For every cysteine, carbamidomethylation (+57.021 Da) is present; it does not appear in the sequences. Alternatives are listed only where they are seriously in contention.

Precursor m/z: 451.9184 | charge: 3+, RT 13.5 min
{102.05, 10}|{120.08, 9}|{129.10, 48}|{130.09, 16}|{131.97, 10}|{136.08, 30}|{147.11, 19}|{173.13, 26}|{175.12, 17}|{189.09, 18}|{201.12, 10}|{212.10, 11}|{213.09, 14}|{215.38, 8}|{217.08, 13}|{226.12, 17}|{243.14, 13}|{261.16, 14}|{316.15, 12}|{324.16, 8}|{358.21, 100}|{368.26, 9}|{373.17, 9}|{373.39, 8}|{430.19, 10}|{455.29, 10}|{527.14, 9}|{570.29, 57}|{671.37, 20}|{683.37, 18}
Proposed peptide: ISEVNKIPDPNK
Confidence: firm, 99%
PTMs: none | Calculated monoisotopic mass: 1352.7300 Da | Explained intensity: 75% | Bond coverage: 6 of 11 | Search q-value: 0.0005 | Order taken from the database: I1-S2, E3-K6, P8-D9
Peak labels: 102.05 Imm-E, 129.10 y1-H2O, 130.09 y1-NH3, 147.11 y1, 173.13 a2, 189.09 internal SE-CO, 201.12 b2, 212.10 internal PN, 213.09 internal PD, 217.08 internal SE, 243.14 y2-H2O, 261.16 y2, 316.15 internal SEV, 358.21 y3, 455.29 internal VNKI, 570.29 y5, 671.37 b6, 683.37 y6

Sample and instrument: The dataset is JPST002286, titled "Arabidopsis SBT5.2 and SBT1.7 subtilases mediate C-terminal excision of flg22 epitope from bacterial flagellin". Experimental condition: organism: Arabidopsis thaliana; strain: Columbia; material: native 2D gel piece of submerged culture medium; genotype: wild type; medium: B5 liquid medium with 1% sucrose; extract: in-gel Lys-C/trypsin digest. Enzymatic digestion was performed using trypsin. Acquired on Q Exactive with HCD.